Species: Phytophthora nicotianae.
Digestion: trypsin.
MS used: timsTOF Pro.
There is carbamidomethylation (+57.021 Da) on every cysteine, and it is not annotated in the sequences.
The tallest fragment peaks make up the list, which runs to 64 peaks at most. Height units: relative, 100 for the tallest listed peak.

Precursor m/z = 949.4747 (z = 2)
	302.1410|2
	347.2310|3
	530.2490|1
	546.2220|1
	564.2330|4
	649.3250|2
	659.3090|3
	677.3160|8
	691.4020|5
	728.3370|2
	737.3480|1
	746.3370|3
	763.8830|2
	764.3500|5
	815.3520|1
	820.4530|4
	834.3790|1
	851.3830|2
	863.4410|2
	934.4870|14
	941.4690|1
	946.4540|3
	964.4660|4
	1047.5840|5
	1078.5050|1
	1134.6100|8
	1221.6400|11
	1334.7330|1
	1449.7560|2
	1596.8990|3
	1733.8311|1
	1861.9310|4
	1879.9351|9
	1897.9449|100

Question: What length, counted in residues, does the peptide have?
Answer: The peptide has 18 residues.

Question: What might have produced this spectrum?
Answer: TAEFDLSSINEGSTVTVK [near certain, 99%]

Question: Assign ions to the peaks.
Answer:
b3+	302.1410
y3+	347.2310
b5-H2O+	546.2220
b5+	564.2330
a6+	649.3250
b6-H2O+	659.3090
b6+	677.3160
y7+	691.4020
b7-H2O+	746.3370
b7+	764.3500
y8+	820.4530
b8+	851.3830
y16++	863.4410
y9+	934.4870
b9-H2O+	946.4540
b9+	964.4660
y10+	1047.5840
b10+	1078.5050
y11+	1134.6100
y12+	1221.6400
y13+	1334.7330
y14+	1449.7560
b17-H2O+	1733.8311
precursor+	1897.9449

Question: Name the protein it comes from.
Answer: Cytochrome b-c1 complex subunit Rieske, mitochondrial (AM587_10011233, W2M1B7), residues 92 to 109; number of other genes with the same peptide: 1.

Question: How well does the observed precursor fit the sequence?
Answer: theoretical_mz=949.4731; error=+1.7 ppm.

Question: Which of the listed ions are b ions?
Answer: b3, b5, b6, b7, b8, b9 and b10.

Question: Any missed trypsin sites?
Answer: Zero.